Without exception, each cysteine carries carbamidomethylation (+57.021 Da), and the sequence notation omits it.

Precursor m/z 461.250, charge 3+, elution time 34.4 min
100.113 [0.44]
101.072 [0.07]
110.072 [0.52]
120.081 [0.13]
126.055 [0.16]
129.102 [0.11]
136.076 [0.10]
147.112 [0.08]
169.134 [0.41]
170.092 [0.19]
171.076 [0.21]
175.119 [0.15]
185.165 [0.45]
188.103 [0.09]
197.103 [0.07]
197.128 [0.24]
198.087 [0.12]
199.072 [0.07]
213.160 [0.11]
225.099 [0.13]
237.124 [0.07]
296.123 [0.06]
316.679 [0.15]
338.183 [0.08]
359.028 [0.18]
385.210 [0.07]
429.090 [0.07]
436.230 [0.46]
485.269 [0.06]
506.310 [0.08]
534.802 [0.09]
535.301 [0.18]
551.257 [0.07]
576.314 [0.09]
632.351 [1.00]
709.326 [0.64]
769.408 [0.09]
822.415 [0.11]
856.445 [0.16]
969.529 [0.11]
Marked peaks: y1 +R (175.119), y3 +FN (436.230), y4 +V (535.301), y5 +P (632.351), y5 2+ (316.679), y6 +H (769.408), y6 2+ (385.210), imm. H (110.072), imm. F (120.081)
Rank 1: KDSKPGHPVFNR (85%); else anything else (15%)
Mods: none | Share of listed intensity explained: 36% | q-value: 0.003 | Observed mass: 1380.728 Da | Specificity: one end was not made by the enzyme | Order not shown by the fragments: K1-G6, F10-N11

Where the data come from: Digest: trypsin. The measurements used Q Exactive as the mass spectrometer and HCD for fragmentation.